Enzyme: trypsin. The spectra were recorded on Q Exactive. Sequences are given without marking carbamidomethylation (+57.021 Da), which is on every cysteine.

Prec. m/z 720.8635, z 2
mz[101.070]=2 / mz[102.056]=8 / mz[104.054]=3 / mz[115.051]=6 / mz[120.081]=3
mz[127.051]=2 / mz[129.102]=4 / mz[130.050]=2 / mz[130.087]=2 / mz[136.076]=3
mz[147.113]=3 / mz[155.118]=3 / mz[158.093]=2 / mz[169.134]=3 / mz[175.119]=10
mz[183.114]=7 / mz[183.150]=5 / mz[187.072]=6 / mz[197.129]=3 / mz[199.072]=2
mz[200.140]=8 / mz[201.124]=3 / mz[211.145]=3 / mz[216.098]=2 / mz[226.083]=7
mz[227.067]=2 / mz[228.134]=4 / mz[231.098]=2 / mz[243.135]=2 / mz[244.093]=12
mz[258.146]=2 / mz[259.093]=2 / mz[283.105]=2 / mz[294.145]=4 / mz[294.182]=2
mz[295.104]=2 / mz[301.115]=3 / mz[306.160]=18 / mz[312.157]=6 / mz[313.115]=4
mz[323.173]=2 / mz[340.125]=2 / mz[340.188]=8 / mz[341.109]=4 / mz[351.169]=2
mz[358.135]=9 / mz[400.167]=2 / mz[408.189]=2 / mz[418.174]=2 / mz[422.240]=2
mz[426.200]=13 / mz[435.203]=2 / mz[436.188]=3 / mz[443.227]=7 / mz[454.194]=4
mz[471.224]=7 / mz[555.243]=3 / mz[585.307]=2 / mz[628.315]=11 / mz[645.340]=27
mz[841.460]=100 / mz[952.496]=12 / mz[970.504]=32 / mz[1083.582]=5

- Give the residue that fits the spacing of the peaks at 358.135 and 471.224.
  Gap of 113.089 observed, consistent with residue mass 113.084 for leucine or isoleucine (L/I).

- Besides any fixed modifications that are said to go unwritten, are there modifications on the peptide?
  No.

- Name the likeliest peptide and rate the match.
  - GGENIEPVPIEMR, probability 99%

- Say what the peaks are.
  175.12 y1; 306.16 y2; 435.20 y3; 645.34 y5; 841.46 y7; 970.50 y8; 1083.58 y9; 115.05 b2; 244.09 b3; 358.14 b4; 471.22 b5; 158.09 y1-NH3; 418.17 y3-NH3; 628.32 y5-NH3; 952.50 y8-H2O; 226.08 b3-H2O; 340.13 b4-H2O; 341.11 b4-NH3; 454.19 b5-NH3; 216.10 a3; 443.23 a5; 169.13 internal PV-CO; 183.15 internal PI-CO; 187.07 internal GE; 197.13 internal PV; 200.14 internal NI-CO; 211.15 internal PI; 228.13 internal NI; 243.14 internal IE; 283.11 internal GEN-H2O; 294.18 internal PVP; 301.12 internal GEN; 340.19 internal IEP; 102.06 imm E; 104.05 imm M

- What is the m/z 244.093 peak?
  The ion observed at m/z 244.093 is b3. It represents the first 3 residues (GGE), charge 1+.

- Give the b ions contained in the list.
  b2, b3, b4 and b5.

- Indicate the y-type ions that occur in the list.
  y1, y2, y3, y5, y7, y8 and y9.